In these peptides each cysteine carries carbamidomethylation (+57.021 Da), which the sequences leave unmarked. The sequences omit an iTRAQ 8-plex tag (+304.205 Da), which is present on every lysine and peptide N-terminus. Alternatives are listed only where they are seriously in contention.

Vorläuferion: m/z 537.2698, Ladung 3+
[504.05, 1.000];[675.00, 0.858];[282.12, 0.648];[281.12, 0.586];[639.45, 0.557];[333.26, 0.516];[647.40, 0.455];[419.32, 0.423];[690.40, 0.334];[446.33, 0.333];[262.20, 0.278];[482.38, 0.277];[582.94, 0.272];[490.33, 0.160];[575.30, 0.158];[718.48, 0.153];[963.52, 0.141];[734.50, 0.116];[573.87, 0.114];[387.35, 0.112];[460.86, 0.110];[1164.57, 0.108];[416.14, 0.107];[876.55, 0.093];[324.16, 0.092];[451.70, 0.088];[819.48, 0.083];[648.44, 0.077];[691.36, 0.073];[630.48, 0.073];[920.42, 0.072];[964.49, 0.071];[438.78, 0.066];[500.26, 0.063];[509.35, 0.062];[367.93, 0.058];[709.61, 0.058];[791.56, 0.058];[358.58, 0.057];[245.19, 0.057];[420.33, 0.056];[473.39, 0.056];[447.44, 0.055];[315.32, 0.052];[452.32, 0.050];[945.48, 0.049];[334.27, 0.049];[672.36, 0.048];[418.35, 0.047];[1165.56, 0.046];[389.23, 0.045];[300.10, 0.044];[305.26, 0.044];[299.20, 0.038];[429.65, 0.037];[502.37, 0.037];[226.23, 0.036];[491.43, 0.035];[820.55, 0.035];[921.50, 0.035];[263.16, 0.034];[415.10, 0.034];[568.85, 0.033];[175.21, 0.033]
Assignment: NVESGEDELASR
Reliability: almost certain
Could also be: -
Modified residues: only the fixed ones; Monoisotopic mass: 1608.7898 Da; Error: -1.4 ppm; Cleavages seen: 10 of 11; Precursor neutral mass: 1608.788 Da; Residues whose order the peaks leave open: V2-E3
Peak annotations:
- y1, 175.21
- y2-NH3, 245.19
- y2, 262.20
- y3-H2O, 315.32
- b3(2+), 324.16
- y3, 333.26
- b1, 419.32
- b1 13C, 420.33
- y8(2+), 438.78
- y4, 446.33
- y4 13C, 447.44
- b6-H2O(2+), 451.70
- b6(2+), 460.86
- y9(2+), 482.38
- a2, 490.33
- b7-H2O(2+), 509.35
- b8-H2O(2+), 573.87
- y5, 575.30
- b8(2+), 582.94
- b9(2+), 639.45
- b3, 647.40
- b3 13C, 648.44
- y6-H2O, 672.36
- b10(2+), 675.00
- y6, 690.40
- y6 13C, 691.36
- b11(2+), 718.48
- b4, 734.50
- b5, 791.56
- y7, 819.48
- y7 13C, 820.55
- y8, 876.55
- b6, 920.42
- b6 13C, 921.50
- y9-H2O, 945.48
- y9, 963.52
- y9 13C, 964.49
- b8, 1164.57
- b8 13C, 1165.56

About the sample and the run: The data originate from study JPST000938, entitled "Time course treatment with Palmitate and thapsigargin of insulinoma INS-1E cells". In terms of species, the sample is from Rattus rattus. Enzyme: trypsin. Instrument used: LTQ Orbitrap Velos. Fragmentation used: CID. Expect fragment mass errors of up to 0.5 m/z.